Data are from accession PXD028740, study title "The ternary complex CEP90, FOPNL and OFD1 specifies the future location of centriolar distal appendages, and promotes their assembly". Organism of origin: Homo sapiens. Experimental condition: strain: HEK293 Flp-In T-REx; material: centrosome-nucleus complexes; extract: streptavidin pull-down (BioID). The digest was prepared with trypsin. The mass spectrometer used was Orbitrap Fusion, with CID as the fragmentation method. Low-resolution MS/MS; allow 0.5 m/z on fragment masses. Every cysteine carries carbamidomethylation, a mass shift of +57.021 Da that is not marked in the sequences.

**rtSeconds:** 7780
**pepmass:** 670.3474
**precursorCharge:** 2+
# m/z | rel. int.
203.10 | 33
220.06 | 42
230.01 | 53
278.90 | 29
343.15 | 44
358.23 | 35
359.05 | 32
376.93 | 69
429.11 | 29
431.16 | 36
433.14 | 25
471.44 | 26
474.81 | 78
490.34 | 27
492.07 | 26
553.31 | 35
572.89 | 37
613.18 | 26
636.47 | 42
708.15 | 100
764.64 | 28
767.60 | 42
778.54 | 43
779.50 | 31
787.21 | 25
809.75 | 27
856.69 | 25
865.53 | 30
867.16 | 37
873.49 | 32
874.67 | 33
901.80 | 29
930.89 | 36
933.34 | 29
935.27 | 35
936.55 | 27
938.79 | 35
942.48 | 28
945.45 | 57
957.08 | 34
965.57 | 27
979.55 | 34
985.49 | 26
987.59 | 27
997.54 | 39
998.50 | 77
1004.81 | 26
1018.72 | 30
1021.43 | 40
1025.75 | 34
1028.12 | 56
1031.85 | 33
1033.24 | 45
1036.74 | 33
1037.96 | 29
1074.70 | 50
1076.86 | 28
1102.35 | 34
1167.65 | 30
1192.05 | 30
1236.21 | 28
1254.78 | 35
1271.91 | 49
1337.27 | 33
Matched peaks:
  220.06 y2 +SN
  997.54 y9
  230.01 b3 +SAA
  343.15 b4 +L
  1021.43 b10
  553.31 y5 or b6
  787.21 y7 or b8
Best hit: SAALPIFSSFVSN (favoured, 70%)